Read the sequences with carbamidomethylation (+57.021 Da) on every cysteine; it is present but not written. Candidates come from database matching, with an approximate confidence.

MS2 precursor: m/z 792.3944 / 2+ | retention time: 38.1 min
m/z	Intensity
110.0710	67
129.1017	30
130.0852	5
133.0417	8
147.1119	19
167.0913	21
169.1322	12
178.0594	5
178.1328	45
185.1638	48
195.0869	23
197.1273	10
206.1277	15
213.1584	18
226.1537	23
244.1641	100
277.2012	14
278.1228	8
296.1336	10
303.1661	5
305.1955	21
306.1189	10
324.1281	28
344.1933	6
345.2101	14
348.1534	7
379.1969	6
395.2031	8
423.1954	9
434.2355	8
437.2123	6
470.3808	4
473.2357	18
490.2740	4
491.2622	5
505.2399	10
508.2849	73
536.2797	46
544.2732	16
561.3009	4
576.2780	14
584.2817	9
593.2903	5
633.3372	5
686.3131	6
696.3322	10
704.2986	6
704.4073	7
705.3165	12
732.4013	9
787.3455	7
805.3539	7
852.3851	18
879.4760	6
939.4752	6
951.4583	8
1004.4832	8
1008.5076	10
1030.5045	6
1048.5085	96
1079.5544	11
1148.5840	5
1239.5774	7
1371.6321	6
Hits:
1. LVEGHPVFEACTPK - 0.99
Mods: only the fixed ones; Chemical formula: C71H110N18O21S; Calculated mass: 1582.7814 Da; Share of listed intensity explained: 80%; Backbone bonds with an ion: 11 of 13; Taxon: Nitrospira moscoviensis; Residues whose order the peaks leave open: L1-V2, E3-G4
Matched peaks:
y1 147.11
y2 244.16
y3 345.21
y4 505.24
y5 576.28
y6 705.32
y7 852.39
y8 951.46
y9 1048.51
y10^2 593.29
y12 1371.63
y12^2 686.31
b2 213.16
b5 536.28
b6 633.34
b7 732.40
b8 879.48
b9 1008.51
b10 1079.55
b11 1239.58
y1-H2O 129.10
y1-NH3 130.09
y2-H2O 226.15
y9-H2O 1030.50
y10-H2O^2 584.28
a2 185.16
a5 508.28
a7 704.41
internal GH-CO 167.09
internal PV-CO 169.13
internal GH 195.09
internal PV 197.13
internal EGH-H2O 306.12
internal EGH 324.13
internal PVF 344.19
internal FEA 348.15
internal VEGH 423.20
internal PVFE 473.24
internal PVFEA 544.27
internal PVFEAC 704.30
imm H 110.07
imm C(cam) 133.04

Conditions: Sample origin: Nitrospira moscoviensis. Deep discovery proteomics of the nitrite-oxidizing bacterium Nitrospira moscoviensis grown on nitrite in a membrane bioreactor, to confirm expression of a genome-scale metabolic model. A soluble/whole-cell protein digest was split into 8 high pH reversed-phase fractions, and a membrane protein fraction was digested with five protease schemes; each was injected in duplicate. Proteins were cut into peptides with trypsin. Acquired on Q Exactive.